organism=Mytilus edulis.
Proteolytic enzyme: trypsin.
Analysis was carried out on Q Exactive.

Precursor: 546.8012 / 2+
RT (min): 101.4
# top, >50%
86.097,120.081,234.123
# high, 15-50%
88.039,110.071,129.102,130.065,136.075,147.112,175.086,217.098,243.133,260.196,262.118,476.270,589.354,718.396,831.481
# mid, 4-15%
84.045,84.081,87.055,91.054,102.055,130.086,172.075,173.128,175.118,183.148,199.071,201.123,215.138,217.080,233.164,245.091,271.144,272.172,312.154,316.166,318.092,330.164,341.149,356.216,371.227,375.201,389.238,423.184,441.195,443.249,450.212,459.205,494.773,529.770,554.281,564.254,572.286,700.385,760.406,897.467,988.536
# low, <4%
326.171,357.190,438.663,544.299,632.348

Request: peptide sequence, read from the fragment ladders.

Given a precursor m/z of 546.8012 and a charge of 2+, the neutral mass equals 1091.588 Da.

Reading the y ions from the C-terminus, with water plus a proton (19.018) as the start:
y1 147.112: +128.094 = K
y2 260.196: +113.084 = L/I
y3 389.238: +129.042 = E
y4 476.270: +87.032 = S
y5 589.354: +113.084 = L/I
y6 718.396: +129.042 = E
y7 831.481: +113.085 = L/I
Delta (MH+ - last y): 261.11 = possibly F + N

b series, N-terminal residue first, counted from a proton (1.007):
b2 262.118: +261.111 = possibly F + N
b3 375.201: +113.083 = L/I

Combined: [gap 261.111]LELSELK. These steps give only the mass of each gap. Each L may be isoleucine.

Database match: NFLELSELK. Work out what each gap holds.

261.111: NF, 261.111 by calculation
Whole peptide: calculated 1091.586 Da, measured 1091.588.

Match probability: 0.99
Ion assignments: 84.05 Imm-E-18, 84.08 Imm-K-17, 86.10 Imm-L/I, 87.06 a1, 102.06 Imm-E, 120.08 Imm-F, 129.10 y1-18, 130.09 y1-17, 147.11 y1, 173.13 int(LS-28), 199.07 int(SE-18), 201.12 int(LS), 215.14 int(LE-28), 217.08 int(SE), 234.12 a2, 243.13 int(LE), 245.09 b2-17, 260.20 y2, 262.12 b2, 312.15 int(ELS-18), 330.16 int(ELS), 356.22 int(LEL), 357.19 b3-18, 371.23 y3-18, 375.20 b3, 389.24 y3, 443.25 int(LELS), 459.21 int(ELSE), 476.27 y4, 589.35 y5, 700.39 y6-18, 718.40 y6, 831.48 y7